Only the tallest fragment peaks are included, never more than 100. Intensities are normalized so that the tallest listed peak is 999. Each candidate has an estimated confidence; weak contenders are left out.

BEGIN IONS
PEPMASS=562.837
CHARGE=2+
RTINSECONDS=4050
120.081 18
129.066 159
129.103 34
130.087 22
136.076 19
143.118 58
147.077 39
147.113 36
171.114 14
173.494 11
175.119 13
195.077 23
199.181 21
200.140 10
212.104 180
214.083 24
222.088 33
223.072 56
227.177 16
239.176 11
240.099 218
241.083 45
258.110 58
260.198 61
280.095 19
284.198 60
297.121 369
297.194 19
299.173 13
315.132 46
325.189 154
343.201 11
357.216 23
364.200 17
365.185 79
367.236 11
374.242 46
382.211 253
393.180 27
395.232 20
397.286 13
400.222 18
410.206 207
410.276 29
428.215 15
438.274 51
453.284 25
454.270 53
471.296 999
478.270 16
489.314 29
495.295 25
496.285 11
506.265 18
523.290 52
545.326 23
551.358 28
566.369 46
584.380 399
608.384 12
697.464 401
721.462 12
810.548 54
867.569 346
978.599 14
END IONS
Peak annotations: 147.113 is y1, 260.198 is y2, 374.242 is y3, 471.296 is y4, 584.380 is y5, 697.464 is y6, 810.548 is y7, 867.569 is y8, 258.110 is b2, 315.132 is b3, 428.215 is b4, 129.103 is y1-H2O, 130.087 is y1-NH3, 357.216 is y3-NH3, 453.284 is y4-H2O, 454.270 is y4-NH3, 978.599 is y9-NH3, 240.099 is b2-H2O, 241.083 is b2-NH3, 297.121 is b3-H2O, 410.206 is b4-H2O, 523.290 is b5-H2O, 400.222 is a4, 143.118 is internal GL-CO, 171.114 is internal GL, 199.181 is internal LL-CO, 212.104 is internal PN, 227.177 is internal LL, 284.198 is internal GLL, 299.173 is internal QGL, 325.189 is internal LPN, 397.286 is internal GLLL, 438.274 is internal LLPN
Leading candidate: EQGLLLPNIK 0.99
Formula: C51H89N13O15
Calculated mass: 1123.6601 Da
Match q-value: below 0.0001
Neutral mass: 1123.659 Da

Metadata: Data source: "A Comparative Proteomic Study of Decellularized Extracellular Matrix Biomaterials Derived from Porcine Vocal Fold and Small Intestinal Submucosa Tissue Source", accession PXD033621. The sample was sourced from Sus scrofa. Sample details: material: vocal fold; treatment: decellularized. Peptides were generated by digestion with trypsin. What were the spectra measured on? Orbitrap Fusion.